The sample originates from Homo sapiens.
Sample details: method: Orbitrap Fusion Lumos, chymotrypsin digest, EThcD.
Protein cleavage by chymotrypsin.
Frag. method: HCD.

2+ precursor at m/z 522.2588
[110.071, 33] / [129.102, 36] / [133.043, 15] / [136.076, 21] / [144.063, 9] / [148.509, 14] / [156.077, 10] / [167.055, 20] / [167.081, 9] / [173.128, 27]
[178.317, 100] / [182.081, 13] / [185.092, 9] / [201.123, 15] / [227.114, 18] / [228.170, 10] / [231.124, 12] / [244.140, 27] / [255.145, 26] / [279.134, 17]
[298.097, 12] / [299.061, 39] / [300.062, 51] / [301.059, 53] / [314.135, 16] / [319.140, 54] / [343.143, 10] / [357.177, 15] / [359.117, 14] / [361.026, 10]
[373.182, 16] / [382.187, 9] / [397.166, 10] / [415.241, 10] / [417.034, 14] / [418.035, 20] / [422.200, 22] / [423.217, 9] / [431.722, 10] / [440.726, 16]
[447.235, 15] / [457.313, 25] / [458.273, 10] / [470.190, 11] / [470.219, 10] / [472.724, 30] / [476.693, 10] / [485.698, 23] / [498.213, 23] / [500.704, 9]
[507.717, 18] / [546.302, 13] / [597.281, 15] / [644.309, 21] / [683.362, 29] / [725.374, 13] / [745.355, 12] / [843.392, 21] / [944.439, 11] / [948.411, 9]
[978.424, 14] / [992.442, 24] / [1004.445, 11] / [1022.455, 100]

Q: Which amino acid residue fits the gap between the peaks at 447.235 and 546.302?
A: Between the peaks lies a gap of 99.067, matching valine (V), for which the residue mass is 99.068.

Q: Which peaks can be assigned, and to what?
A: y2 at 319.140, immonium H at 110.071, y7²⁺ at 472.724, y5 at 683.362, a2 at 173.128, b4 at 498.213, y6²⁺ at 422.200, immonium Y at 136.076, y6 at 843.392, b5 at 597.281, y3 at 447.235, b2 at 201.123, immonium C(cam) at 133.043, y1 at 182.081, b6 at 725.374, y4 at 546.302, y7 at 944.439, b7²⁺ at 431.722, b3-H2O at 343.143, a4 at 470.219, internal C[Carbamidomethyl]HV at 397.166

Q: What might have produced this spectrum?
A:
  VTC[Carbamidomethyl]HVKHY (prob. 0.99)

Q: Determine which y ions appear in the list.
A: y1, y2, y3, y4, y5, y6 and y7.

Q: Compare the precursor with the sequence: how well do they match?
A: That is an error of +1.2 ppm, since the calculated m/z is 522.2582.

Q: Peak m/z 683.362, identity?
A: The peak at m/z 683.362 is y5: the last 5 residues (HVKHY), charge 1+.

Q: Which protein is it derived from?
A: Immunoglobulin alpha-2 heavy chain (P0DOX2), residues 198 to 205; it is shared, with other genes numbering 2.